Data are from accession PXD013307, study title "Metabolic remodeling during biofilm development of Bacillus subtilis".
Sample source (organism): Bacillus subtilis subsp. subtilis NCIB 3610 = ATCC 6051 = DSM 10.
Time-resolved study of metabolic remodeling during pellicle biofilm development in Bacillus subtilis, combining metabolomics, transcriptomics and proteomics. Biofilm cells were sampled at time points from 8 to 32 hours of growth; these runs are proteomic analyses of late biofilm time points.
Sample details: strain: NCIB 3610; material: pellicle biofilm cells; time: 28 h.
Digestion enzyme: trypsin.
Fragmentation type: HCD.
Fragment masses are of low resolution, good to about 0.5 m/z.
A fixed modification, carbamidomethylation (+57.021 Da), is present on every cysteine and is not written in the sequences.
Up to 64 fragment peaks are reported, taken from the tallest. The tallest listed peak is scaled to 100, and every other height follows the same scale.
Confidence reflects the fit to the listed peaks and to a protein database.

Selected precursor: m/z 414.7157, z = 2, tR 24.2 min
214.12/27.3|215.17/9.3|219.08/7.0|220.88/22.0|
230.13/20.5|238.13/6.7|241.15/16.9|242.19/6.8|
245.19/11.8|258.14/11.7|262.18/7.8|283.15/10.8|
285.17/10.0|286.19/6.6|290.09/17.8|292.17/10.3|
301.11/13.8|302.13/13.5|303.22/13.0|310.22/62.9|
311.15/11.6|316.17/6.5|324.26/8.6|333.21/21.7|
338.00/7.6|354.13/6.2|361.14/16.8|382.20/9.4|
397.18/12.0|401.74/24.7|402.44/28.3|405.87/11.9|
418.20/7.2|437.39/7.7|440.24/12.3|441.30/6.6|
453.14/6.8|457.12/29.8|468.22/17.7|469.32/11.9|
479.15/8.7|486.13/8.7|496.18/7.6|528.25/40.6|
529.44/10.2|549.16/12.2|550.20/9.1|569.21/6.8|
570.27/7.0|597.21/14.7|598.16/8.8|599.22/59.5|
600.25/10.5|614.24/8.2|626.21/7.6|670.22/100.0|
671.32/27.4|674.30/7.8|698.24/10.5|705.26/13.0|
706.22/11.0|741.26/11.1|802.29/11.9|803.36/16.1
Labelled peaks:
670.22	y6+
310.22	y2+
599.22	y5+
528.25	y4+
457.12	y3+
671.32	y6+ 13C
230.13	b3+
301.11	b4+
405.87	precursor-H2O++
741.26	y7+
283.15	b4-H2O+
600.25	y5+ 13C
292.17	y2-H2O+
529.44	y4+ 13C
354.13	b5-H2O+
Likeliest peptide: SAAAAFYK 99%
PTMs: none | Theoretical neutral mass: 827.4178 Da | Precursor mass error: -1.1 ppm | Share of listed intensity explained: 43% | Protein: L-glutamine--4-(methylsulfanyl)-2-oxobutanoate aminotransferase (mtnE, O31665) | Residues: 77-84 | Organism: Bacillus subtilis | Observed mass: 827.417 Da | Stretches of unproven order: Y7-K8